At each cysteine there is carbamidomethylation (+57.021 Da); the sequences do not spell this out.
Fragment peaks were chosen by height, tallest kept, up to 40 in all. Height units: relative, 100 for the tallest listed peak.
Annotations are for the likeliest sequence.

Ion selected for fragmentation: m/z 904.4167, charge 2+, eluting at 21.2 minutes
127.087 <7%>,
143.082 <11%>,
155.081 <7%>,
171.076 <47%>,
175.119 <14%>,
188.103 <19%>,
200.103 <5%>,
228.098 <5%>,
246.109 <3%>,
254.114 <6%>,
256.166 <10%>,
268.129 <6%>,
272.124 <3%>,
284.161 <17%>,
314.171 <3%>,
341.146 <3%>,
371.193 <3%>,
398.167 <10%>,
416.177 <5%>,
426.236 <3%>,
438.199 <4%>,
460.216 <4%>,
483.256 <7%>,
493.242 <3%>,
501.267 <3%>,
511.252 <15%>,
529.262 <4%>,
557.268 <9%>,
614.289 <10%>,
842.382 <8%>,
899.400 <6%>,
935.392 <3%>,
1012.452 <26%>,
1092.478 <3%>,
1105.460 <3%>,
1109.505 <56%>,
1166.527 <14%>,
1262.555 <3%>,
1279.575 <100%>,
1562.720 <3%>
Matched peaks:
175.119: y(1) +R
460.216: y(4) +P(ox)GD
557.268: y(5) +P
614.289: y(6) +G
842.382: y(8) +PM
899.400: y(9) +G
1012.452: y(10) +P(ox)
1109.505: y(11) +P
1166.527: y(12) +G
1279.575: y(13) +P(ox)
1562.720: y(16) +P(ox)GL
246.109: b(3) +SGT
416.177: b(5) +P(ox)G
529.262: b(6) +L
1092.478: y(11)-NH3
1262.555: y(13)-NH3
228.098: b(3)-H2O
341.146: b(4)-H2O
398.167: b(5)-H2O
511.252: b(6)-H2O
501.267: a(6)
127.087: int GP-CO
143.082: int P(ox)G-CO
155.081: int GP
171.076: int P(ox)G
254.114: int GTP(ox)-H2O
268.129: int P(ox)GP
272.124: int GTP(ox)
284.161: int P(ox)GL
438.199: int P(ox)GPP(ox)G
Putative peptide: SGTP(ox)GLP(ox)GPP(ox)GPMGPP(ox)GDR
P(correct): 0.75

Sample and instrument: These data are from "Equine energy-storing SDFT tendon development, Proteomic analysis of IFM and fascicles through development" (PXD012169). Species: Equus caballus. Sample conditions: material: superficial digital flexor tendon fascicles. The enzyme used for digestion was trypsin. The experiment used Q Exactive as its mass spectrometer.